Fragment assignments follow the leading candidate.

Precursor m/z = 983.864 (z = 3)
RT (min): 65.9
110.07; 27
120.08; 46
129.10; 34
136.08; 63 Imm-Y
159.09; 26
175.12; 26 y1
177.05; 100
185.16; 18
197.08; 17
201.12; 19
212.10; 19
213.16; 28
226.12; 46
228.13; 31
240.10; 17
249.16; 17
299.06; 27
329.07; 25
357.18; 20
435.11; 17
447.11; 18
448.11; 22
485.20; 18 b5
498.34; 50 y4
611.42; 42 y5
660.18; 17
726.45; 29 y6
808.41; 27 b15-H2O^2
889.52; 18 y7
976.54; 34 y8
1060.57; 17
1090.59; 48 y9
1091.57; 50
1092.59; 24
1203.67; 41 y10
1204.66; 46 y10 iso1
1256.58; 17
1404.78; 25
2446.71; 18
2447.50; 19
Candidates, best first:
* PSNADVYKPQLGYISILNSYDLPILR [90%]
Elemental formula: C136H213N33O40; Calculated monoisotopic mass: 2948.5648 Da; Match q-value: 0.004; Observed mass: 2948.570 Da; Termini: one end was not made by the enzyme

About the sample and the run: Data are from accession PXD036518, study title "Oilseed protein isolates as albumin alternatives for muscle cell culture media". enzyme=trypsin. For these measurements the instrument was Orbitrap Exploris 480 and fragmentation was done by HCD.